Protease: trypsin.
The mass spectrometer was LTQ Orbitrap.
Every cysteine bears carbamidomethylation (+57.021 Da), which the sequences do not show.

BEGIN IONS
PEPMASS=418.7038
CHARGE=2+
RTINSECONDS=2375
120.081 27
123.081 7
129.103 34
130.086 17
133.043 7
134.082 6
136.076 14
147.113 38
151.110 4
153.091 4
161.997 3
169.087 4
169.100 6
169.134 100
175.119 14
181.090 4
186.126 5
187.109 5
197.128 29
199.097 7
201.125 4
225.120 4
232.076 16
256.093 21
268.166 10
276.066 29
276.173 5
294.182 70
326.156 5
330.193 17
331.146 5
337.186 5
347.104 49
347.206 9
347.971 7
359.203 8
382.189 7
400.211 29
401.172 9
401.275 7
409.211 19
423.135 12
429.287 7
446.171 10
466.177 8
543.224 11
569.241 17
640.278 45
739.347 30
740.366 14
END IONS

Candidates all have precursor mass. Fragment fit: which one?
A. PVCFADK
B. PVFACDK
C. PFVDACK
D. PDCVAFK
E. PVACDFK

PVACDFK, candidate E. Totals of matched b and y ions: 4 for A, 4 for B, 2 for C, 4 for D and 9 for E.

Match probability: 0.99
Peak identities:
147.11 y1
294.18 y2
409.21 y3
569.24 y4
640.28 y5
739.35 y6
197.13 b2
268.17 b3
543.22 b5
129.10 y1-H2O
130.09 y1-NH3
276.17 y2-H2O
169.13 a2
232.08 int AC
276.07 int CD
331.15 int VAC
347.10 int ACD
423.14 int CDF
446.17 int VACD
120.08 F immonium
133.04 C(cam) immonium